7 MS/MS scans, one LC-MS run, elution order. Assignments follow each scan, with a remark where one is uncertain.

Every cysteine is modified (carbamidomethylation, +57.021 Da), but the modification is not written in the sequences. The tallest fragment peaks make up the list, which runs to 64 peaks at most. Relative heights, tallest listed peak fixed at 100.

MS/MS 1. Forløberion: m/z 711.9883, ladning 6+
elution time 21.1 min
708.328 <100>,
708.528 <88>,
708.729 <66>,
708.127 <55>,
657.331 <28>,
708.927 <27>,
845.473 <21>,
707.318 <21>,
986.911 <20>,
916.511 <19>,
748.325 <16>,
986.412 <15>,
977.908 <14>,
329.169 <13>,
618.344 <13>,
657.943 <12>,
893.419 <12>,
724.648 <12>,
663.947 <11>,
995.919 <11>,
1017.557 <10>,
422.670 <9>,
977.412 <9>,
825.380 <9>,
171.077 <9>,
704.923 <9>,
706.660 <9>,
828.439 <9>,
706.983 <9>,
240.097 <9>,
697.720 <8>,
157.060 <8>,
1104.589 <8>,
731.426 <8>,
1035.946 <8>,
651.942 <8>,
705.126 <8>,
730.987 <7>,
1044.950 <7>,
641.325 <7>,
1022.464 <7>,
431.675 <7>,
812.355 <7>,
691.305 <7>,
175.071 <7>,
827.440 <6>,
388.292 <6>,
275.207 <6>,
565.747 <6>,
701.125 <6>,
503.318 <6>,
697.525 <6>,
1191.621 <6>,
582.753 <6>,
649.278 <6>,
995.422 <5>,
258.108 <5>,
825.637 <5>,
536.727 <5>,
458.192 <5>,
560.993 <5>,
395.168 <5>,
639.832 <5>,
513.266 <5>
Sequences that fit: unassigned
Some peaks fit a peptide that may have been co-isolated: EQHQHSDLDSNQTHSSGTVTSSSSTANIDDLKK, 5+, precursor 711.73. Ions: b(2) 258.11, y(2) 275.21, y(3) 388.29, b(3) 395.17, y(4) 503.32, y(5) 618.34, y(6) 731.43, y(7) 845.47, y(8) 916.51, y(9) 1017.56, y(10) 1104.59, y(11) 1191.62

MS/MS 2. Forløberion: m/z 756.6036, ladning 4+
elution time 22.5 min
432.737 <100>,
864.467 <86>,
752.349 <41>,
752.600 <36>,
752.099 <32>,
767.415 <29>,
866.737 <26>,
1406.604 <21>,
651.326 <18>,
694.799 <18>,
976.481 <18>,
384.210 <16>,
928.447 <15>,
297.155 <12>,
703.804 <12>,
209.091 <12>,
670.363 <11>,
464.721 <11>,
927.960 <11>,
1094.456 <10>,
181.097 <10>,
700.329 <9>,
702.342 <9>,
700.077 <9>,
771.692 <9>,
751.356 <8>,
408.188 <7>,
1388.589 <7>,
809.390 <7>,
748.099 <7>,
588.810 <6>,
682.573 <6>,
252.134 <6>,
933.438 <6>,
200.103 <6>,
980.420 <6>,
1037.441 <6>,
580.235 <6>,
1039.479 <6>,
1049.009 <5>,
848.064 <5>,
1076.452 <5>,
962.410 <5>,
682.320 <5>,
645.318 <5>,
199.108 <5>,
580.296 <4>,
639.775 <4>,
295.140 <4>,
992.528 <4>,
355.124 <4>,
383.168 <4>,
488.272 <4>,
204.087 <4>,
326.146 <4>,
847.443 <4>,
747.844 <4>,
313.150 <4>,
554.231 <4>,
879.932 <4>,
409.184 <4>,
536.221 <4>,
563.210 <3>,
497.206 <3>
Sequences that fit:
  EPAQGDLGCGSPPHRPPAPSSPEGPDTGQK (0.90)
Identified fragments:
  199.11 a(2)
  209.09 b(2)-H2O
  297.16 int. PAQ
  408.19 b(4)-H2O
  464.72 y(9)++
  488.27 int. PPHR
  580.24 b(6)-H2O
  645.32 y(6)
  651.33 y(19)+++
  682.32 y(27)++++
  682.57 y(27)++++ M+1
  700.08 y(28)++++
  700.33 y(28)++++ M+1
  702.34 y(7)
  752.10 prec-H2O++++
  752.35 prec-NH3++++
  752.60 prec-NH3++++ M+1
  771.69 y(23)+++
  809.39 y(24)+++
  866.74 y(26)+++
  927.96 y(18)++
  928.45 y(9)
  976.48 y(19)++
  1039.48 b(21)-H2O++
Probably co-isolated: GGGGPGGGGPGGGSAGGPSQPPGGGGPGIR, 3+, precursor 757.36. Ions: b(5) 326.15, b(6) 383.17, b(8) 497.21, b(9) 554.23, y(8) 670.36, y(9) 767.42, y(10) 864.47, b(15) 980.42, y(11) 992.53, b(16) 1037.44, b(17) 1094.46, b(20) 1406.60

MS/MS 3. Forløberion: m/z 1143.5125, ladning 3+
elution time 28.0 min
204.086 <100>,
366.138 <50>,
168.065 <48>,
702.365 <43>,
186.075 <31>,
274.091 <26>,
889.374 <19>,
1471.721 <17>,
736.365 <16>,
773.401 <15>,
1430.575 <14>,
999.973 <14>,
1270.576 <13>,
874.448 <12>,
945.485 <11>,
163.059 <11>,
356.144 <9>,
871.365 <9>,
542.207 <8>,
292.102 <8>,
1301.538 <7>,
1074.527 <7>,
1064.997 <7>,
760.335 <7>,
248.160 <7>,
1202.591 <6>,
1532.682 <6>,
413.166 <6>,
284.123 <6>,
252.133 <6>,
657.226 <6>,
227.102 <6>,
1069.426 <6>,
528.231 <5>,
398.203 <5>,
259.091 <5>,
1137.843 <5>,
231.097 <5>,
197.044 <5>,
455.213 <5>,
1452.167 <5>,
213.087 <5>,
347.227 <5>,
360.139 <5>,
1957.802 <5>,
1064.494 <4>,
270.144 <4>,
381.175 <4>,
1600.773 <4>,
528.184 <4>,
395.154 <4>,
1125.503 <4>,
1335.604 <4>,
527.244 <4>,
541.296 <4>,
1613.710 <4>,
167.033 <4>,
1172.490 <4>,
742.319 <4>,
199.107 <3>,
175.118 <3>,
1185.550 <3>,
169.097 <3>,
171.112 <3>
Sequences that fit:
  LSEEATEEPDAEEPATEEPTAQEATAPEEVTK (0.90)
Identified fragments:
  248.16 y(2)
  252.13 int. PAT-H2O
  270.14 int. PAT
  284.12 int. PDA
  347.23 y(3)
  356.14 int. EEP
  360.14 int. TEE
  398.20 int. PTAQ
  413.17 int. EPDA
  455.21 int. PEEV
  527.24 int. PTAQE
  528.23 int. PATEE
  542.21 int. PDAEE
  702.37 y(6)
  736.37 y(14)++
  742.32 b(7)-H2O
  760.34 b(7)
  773.40 y(7)
  871.37 b(8)-H2O
  874.45 y(8)
  889.37 b(8)
  945.49 y(9)
  999.97 y(19)++
  1064.49 y(20)++
  1065.00 y(20)++ M+1
  1074.53 y(10)
  1137.84 prec-NH3+++
  1172.49 b(11)
  1185.55 y(11)-NH3
  1202.59 y(11)
  1270.58 y(24)++
  1301.54 b(12)
  1430.58 b(13)
  1471.72 y(14)
  1600.77 y(15)
  1957.80 b(18)

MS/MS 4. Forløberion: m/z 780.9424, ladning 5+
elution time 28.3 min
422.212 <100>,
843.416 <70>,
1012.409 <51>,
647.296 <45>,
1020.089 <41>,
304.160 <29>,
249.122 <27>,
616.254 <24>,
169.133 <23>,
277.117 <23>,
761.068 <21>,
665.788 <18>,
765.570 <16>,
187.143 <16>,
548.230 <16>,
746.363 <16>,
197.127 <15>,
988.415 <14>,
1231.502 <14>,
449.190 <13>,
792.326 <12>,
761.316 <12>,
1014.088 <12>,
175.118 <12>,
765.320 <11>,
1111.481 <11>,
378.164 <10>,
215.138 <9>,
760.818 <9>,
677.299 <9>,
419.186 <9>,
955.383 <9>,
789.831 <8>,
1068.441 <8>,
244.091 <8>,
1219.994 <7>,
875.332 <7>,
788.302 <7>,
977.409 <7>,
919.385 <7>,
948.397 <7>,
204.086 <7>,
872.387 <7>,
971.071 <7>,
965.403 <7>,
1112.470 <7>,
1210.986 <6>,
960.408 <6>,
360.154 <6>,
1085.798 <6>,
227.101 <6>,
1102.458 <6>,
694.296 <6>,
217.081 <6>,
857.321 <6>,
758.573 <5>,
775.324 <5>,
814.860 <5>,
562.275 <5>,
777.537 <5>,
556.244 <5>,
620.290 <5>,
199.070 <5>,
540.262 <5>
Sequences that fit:
  FETLEPEVSHEETEHSYHVEETDSSEPVVEDER (0.90)
Identified fragments:
  169.13 int. PV-CO
  175.12 y(1)
  187.14 int. TL-CO
  197.13 int. PV
  199.07 int. TD-H2O
  215.14 int. TL
  217.08 int. TD
  227.10 int. EP
  249.12 a(2)
  277.12 b(2)
  304.16 y(2)
  360.15 b(3)-H2O
  378.16 b(3)
  419.19 y(3)
  422.21 y(7)++
  540.26 int. PVVED
  548.23 y(4)
  620.29 b(5)
  647.30 y(5)
  746.36 y(6)
  777.54 prec-NH3^5
  843.42 y(7)
  1020.09 b(26)+++

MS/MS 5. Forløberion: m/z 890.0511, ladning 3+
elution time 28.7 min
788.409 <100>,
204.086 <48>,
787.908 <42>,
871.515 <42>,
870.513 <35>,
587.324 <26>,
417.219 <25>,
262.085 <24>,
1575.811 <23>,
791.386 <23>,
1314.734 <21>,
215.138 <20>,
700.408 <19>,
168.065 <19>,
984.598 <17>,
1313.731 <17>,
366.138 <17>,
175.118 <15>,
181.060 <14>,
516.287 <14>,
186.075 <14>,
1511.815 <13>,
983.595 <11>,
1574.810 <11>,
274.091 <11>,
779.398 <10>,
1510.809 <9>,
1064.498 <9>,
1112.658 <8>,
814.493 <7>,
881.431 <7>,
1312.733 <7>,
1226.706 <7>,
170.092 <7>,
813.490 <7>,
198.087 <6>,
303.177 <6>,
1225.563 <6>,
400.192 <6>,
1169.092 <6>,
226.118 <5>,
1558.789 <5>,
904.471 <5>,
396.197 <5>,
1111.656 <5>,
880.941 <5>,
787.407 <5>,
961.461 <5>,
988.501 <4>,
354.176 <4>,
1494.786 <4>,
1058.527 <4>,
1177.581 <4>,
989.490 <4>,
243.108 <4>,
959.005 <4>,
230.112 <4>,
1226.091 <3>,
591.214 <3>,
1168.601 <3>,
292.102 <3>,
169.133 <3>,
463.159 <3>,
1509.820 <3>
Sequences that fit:
  GTNPCSVNNGDCSQLCLPTSETTR (0.60)
Identified fragments:
  175.12 y(1)
  396.20 y(7)++
  791.39 y(7)
  904.47 y(8)
  1064.50 y(9)
  1177.58 y(10)

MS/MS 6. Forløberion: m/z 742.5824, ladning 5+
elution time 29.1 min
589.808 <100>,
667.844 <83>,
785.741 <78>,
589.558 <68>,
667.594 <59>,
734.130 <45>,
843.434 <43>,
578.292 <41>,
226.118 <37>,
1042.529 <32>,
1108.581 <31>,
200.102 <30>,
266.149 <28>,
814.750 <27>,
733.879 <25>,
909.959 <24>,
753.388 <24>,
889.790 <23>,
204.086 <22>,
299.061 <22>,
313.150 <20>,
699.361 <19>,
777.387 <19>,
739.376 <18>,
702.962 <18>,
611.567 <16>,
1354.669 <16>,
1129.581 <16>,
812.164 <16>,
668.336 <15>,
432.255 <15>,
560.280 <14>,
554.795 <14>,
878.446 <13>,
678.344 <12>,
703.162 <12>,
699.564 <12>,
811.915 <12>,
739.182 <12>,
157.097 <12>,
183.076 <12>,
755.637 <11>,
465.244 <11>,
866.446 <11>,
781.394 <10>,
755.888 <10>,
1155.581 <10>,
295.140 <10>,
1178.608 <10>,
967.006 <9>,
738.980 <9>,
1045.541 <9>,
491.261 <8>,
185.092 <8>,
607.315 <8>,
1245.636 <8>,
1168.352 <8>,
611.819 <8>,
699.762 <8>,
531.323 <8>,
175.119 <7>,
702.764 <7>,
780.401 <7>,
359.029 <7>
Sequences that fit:
  AQPPAPQSPPAPQSPPAGTLSGLSQTHPSQQHVGLSR (0.99)
Identified fragments:
  175.12 y(1)
  183.08 b(2)-NH3
  200.10 b(2)
  226.12 int. PAG
  266.15 y(7)+++
  295.14 int. PQS-H2O
  313.15 int. PQS
  432.26 y(4)
  465.24 b(5)
  491.26 int. PPAPQ
  531.32 y(5)
  554.80 y(10)++
  578.29 int. PPAPQS
  702.76 y(35)^5
  702.96 y(35)^5 M+1
  703.16 y(35)^5 M+2
  738.98 prec-H2O^5
  739.18 prec-NH3^5
  739.38 prec-NH3^5 M+1
  753.39 y(22)+++
  777.39 b(8)
  781.39 y(14)++
  785.74 y(23)+++
  814.75 y(24)+++
  866.45 y(16)++
  889.79 y(26)+++
  909.96 y(17)++
  1042.53 b(11)
  1045.54 y(20)++
  1108.58 y(10)
  1129.58 y(22)++
  1245.64 y(11)
  1354.67 b(14)

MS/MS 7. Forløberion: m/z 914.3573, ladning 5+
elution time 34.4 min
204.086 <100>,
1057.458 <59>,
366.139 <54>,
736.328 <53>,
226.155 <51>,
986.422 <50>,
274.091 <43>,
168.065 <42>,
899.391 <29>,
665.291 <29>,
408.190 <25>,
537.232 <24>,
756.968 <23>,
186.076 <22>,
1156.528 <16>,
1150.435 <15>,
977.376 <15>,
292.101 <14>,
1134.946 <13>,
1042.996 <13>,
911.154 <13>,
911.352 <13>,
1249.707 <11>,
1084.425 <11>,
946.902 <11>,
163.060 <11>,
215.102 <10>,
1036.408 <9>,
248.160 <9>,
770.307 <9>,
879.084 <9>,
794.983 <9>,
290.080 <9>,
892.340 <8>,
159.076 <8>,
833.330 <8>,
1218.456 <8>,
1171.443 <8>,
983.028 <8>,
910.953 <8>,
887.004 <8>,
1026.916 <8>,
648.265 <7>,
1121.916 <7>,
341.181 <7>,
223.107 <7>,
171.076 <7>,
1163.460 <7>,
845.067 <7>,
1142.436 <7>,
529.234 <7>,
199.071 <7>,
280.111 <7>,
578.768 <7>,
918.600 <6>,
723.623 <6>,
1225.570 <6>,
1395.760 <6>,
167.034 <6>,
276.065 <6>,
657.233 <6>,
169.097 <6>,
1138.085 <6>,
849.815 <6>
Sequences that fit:
  VDPKPFYEACVHDSCSCDTGGDCECFCSAVASYAQECTK (0.90)
Identified fragments:
  159.08 int. TG
  215.10 b(2)
  226.16 int. PK
  248.16 y(2)
  276.07 int. CD
  290.08 int. CE
  341.18 int. DPK
  408.19 y(3)
  529.23 y(9)++
  537.23 y(4)
  578.77 y(10)++
  648.27 y(5)-NH3
  665.29 y(5)
  736.33 y(6)
  756.97 b(19)+++
  794.98 b(21)+++
  833.33 b(22)+++
  899.39 y(7)
  910.95 prec-NH3^5
  911.15 prec-NH3^5 M+1
  911.35 prec-NH3^5 M+2
  946.90 b(16)++
  983.03 b(25)+++
  986.42 y(8)
  1026.92 b(17)++
  1057.46 y(9)
  1084.43 b(18)++
  1121.92 y(19)++
  1134.95 b(19)++
  1138.09 b(29)+++
  1150.44 y(20)++
  1156.53 y(10)
  1163.46 b(20)++

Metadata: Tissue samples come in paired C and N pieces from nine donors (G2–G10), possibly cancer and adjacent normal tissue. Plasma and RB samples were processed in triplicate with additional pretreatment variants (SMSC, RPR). Enzyme: trypsin. The technique used to fragment the peptides was HCD.